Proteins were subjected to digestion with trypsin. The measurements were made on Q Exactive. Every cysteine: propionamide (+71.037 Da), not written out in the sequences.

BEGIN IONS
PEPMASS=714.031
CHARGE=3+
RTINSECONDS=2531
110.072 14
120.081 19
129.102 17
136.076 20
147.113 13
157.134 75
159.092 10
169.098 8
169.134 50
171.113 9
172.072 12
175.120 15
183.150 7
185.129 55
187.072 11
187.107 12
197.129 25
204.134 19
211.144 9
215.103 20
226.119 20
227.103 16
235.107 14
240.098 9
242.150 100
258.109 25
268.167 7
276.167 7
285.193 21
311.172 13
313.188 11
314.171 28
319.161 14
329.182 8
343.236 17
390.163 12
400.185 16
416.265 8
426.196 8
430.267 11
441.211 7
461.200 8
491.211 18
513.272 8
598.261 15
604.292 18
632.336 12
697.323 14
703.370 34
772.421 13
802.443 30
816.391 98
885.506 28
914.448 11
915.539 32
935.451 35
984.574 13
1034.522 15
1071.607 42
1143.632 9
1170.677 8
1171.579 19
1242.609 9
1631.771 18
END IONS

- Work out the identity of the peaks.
  H immonium 110.072; y1-H2O 129.102; Y immonium 136.076; y1 147.113; a2 157.134; internal AP 169.098; internal PV-CO 169.134; internal LG 171.113; b2 185.129; y2-NH3 187.107; internal PV 197.129; y2 204.134; internal GAP 226.119; internal PE 227.103; internal YA 235.107; b3 242.150; internal APV 268.167; a4 285.193; b4 313.188; y3 319.161; internal PEY 390.163; internal PEYA 461.200; y5 491.211; internal PEYAH 598.261; y6 604.292; y15++ 816.391; y17++ 914.448; y9 935.451; y10 1034.522; y11 1171.579; y12 1242.609; y15 1631.771

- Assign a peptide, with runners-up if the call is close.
  * ALGAPVPEYAHVSMILGDDGK: 0.99
Likely co-fragmented peptide: GNLDILVATDVAAR/2 at m/z 714.40, with b2 172.072; y1 175.120; b4 400.185; y4 416.265; y6 632.336; y7 703.370; y8 802.443; y11 1143.632